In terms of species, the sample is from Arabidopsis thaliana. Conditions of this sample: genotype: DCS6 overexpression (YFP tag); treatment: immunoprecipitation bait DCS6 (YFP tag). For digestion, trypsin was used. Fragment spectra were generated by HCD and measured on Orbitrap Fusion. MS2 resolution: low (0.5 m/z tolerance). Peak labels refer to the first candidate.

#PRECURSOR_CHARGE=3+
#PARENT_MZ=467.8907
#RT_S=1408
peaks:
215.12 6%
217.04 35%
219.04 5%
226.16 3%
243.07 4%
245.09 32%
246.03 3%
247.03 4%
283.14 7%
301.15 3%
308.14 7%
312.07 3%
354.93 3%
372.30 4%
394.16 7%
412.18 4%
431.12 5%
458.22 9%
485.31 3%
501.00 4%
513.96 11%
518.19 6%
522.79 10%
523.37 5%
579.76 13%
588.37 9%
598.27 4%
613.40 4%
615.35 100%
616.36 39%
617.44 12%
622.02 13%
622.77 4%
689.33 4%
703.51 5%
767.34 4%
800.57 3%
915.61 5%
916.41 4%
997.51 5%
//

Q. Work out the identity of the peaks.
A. 217.04 = a(2); 245.09 = b(2); 308.14 = y(6)(2+); 372.30 = y(7)(2+); 394.16 = b(7)(2+); 431.12 = y(4); 458.22 = y(9)(2+); 513.96 = y(10)-H2O(2+); 518.19 = y(5); 522.79 = y(10)(2+); 579.76 = y(11)(2+); 615.35 = y(6); 616.36 = y(6) isotope; 800.57 = y(8); 915.61 = y(9); 916.41 = y(9) isotope

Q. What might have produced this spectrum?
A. DEIEDGKPSAANR (secure, 99%)

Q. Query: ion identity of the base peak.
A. The m/z 615.35 peak is y(6), meaning the last 6 residues (PSAANR), charge 1+.

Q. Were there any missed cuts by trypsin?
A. Zero missed sites.